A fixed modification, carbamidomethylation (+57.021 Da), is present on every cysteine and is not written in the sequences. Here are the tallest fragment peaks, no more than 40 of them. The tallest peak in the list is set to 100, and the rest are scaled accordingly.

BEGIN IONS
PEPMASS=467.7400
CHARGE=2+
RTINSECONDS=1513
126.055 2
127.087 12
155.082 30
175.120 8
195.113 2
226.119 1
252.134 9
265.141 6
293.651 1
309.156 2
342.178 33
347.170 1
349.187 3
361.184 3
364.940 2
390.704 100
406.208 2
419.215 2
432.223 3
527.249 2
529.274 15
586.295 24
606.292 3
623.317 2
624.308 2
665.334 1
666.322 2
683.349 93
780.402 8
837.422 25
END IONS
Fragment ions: 127.09 (a2); 155.08 (b2); 175.12 (y1); 195.11 (int PP); 226.12 (int GPA); 252.13 (b3); 265.14 (y5^2+); 293.65 (y6^2+); 309.16 (int GPPG); 342.18 (y7^2+); 349.19 (b4); 361.18 (y3); 390.70 (y8^2+); 406.21 (b5); 419.22 (y9^2+); 432.22 (y4); 529.27 (y5); 586.30 (y6); 665.33 (y7-H2O); 666.32 (y7-NH3); 683.35 (y7); 780.40 (y8); 837.42 (y9)
Hits:
1. PGPPGPAGER (99%)
Mods: none
Elemental formula: C40H63N13O13
Calculated monoisotopic mass: 933.4668 Da
Mass error: -1.5 ppm
Matched intensity: 97%
Protein match: Collectin-12 (COLEC12, Q5KU26)
Taxon: Homo sapiens
Order not shown by the fragments: G8-E9

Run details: The sample originates from Homo sapiens. Fragmentation mode: HCD.